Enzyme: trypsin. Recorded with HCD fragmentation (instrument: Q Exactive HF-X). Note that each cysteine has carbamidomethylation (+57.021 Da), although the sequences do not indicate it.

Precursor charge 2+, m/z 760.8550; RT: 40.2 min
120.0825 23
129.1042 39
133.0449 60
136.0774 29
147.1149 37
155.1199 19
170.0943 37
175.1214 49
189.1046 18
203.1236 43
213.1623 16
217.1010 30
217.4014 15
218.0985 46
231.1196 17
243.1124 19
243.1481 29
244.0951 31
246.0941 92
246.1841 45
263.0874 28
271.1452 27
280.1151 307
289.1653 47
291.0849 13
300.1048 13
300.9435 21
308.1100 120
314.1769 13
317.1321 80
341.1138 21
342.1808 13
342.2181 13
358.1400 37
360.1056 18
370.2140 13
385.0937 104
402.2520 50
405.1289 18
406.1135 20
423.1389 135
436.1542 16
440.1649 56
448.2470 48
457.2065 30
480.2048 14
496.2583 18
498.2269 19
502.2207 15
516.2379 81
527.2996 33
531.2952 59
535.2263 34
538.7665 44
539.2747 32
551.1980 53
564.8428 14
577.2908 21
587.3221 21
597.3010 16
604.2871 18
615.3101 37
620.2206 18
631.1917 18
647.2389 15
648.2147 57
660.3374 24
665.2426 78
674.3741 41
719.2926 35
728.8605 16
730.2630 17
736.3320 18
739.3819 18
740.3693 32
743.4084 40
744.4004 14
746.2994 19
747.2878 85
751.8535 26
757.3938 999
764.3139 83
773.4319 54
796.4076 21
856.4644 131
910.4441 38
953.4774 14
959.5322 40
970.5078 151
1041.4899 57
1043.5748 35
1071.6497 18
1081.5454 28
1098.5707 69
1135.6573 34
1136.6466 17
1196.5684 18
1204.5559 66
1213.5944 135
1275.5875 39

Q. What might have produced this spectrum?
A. CFDQNVPEEINR
Confidence: 99%

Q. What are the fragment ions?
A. y6 at 757.3938, a2 at 280.1151, y8 at 970.5078, y10 at 1213.5944, b3 at 423.1389, y7 at 856.4644, b2 at 308.1100, b6-NH3 at 747.2878, b6 at 764.3139, b5 at 665.2426, y9 at 1098.5707, a1 at 133.0449, y4 at 531.2952, b5-NH3 at 648.2147, b4 at 551.1980, y3 at 402.2520, y1 at 175.1214, y2 at 289.1653, internal DQN at 358.1400, y6-NH3 at 740.3693, internal DQ at 244.0951, internal DQNV at 457.2065, y9-NH3 at 1081.5454, prec-H2O^2 at 751.8535, y5 at 660.3374, Imm-F at 120.0825, internal QN at 243.1124, b6-H2O at 746.2994, y6-H2O at 739.3819, y10-NH3 at 1196.5684, b3-H2O at 405.1289, b5-H2O at 647.2389, y8-NH3 at 953.4774, internal QNV at 342.1808
Likely also present: NMAYMNSNVTYGR, 2+, precursor 760.85. Ions: b2 at 246.0941, b3 at 317.1321, y4 at 496.2583, y7 at 796.4076, y8 at 910.4441, y9 at 1041.4899, y10 at 1204.5559, y11 at 1275.5875